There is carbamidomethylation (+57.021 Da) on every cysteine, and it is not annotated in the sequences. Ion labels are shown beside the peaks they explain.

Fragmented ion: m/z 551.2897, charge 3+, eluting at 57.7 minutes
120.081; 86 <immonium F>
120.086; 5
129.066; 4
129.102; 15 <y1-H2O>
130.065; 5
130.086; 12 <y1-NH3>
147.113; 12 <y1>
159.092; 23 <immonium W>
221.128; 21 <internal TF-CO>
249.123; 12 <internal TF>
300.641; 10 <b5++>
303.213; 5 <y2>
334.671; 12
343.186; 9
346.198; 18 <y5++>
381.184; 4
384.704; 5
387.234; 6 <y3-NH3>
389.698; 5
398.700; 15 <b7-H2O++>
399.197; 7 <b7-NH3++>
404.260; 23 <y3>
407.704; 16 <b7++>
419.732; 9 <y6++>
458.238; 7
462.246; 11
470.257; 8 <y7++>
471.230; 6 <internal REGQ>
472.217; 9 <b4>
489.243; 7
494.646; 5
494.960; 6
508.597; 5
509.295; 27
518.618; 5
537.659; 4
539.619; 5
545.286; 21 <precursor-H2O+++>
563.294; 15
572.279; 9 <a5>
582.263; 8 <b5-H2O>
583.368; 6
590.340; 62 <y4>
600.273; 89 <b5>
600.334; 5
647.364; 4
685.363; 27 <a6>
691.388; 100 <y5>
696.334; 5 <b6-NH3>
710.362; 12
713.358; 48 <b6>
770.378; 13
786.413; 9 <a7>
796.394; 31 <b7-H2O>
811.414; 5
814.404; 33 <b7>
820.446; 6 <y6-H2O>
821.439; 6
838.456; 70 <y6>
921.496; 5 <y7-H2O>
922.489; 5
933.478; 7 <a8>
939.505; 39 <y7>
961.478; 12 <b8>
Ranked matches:
  EREGQLTFTWTRK	0.99
Modifications: none
Chemical formula: C73H114N22O22
Calculated mass: 1650.8478 Da
Error: -0.3 ppm
Cleavages seen: 9 of 12
Neutral mass: 1650.847 Da
Order taken from the database: E1-G4

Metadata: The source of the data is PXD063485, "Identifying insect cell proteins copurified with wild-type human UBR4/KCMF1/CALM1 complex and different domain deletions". organism=Trichoplusia ni. The sample: strain: High Five cells; material: purified recombinant human UBR4/KCMF1/CALM1 complex with copurified insect proteins; extract: HisTrap affinity and size-exclusion purification. Proteins were subjected to digestion with trypsin. Data were collected with HCD fragmentation on Orbitrap Exploris 480.